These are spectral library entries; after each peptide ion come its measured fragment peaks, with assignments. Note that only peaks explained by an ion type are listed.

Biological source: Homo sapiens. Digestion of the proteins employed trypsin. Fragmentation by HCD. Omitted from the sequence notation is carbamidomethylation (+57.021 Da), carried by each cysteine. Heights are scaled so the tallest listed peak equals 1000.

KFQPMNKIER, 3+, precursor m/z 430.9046
101.071 [74] "Imm-Q", 102.055 [63] "Imm-E", 104.053 [265] "Imm-M", 120.081 [1000] "Imm-F", 175.119 [540] "y1"
201.106 [114] "internal PM-28", 226.119 [274] "internal QP", 229.101 [87] "internal PM", 243.146 [73] "internal NK", 259.144 [115] "b2-17"
264.661 [89] "y4-17(2+)", 273.174 [109] "y4(2+)", 276.134 [420] "internal FQ", 276.170 [80] "b2", 304.162 [522] "y2"
330.196 [87] "y5(2+)", 343.144 [90] "internal PMN", 386.219 [129] "b3-18", 387.203 [296] "b3-17", 395.717 [65] "y6(2+)"
404.230 [281] "b3", 417.246 [808] "y3", 425.229 [830] "prec-17(3+)", 435.729 [171] "y7-17(2+)", 444.242 [880] "y7(2+)"
484.254 [72] "b4-17", 499.267 [411] "y8-18(2+)", 499.761 [570] "y8-17(2+)", 501.285 [148] "b4", 545.341 [301] "y4"
573.294 [129] "y9-17(2+)", 581.806 [192] "y9(2+)", 632.322 [79] "b5", 642.357 [97] "y5-17", 659.384 [551] "y5"
790.424 [131] "y6", 870.451 [101] "y7-17", 887.477 [798] "y7"
Confidence in the match: firm

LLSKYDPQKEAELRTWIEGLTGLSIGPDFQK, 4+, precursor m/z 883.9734
120.081 [123] "Imm-F", 129.102 [308] "y1-18", 143.118 [180] "internal GL-28", 147.113 [123] "y1", 171.113 [132] "internal GL"
173.129 [113] "internal LS-28", 199.181 [275] "a2", 201.123 [112] "internal LS", 227.176 [54] "b2", 258.145 [111] "y2-17"
422.240 [65] "y3", 634.320 [366] "y5", 691.341 [1000] "y6", 720.394 [380] "b6", 753.400 [128] "b19(3+)"
753.734 [223] "b19(3+) 13C", 791.092 [53] "b20(3+)", 804.426 [392] "y7", 824.779 [62] "b21(3+)", 891.458 [657] "y8"
980.019 [104] "b16(2+)", 1004.540 [131] "y9", 1036.565 [195] "b17(2+)", 1044.529 [61] "y10-17", 1061.568 [207] "y10"
1101.079 [117] "b18(2+)", 1102.906 [58] "y29(3+)", 1129.597 [221] "b19(2+)", 1130.095 [335] "b19(2+) 13C", 1162.607 [180] "y11"
1186.139 [297] "b20(2+)", 1227.646 [57] "b21-18(2+)", 1265.174 [356] "b22(2+)", 1356.219 [59] "b24-18(2+)", 1356.723 [198] "b24-17(2+)"
Confidence in the match: firm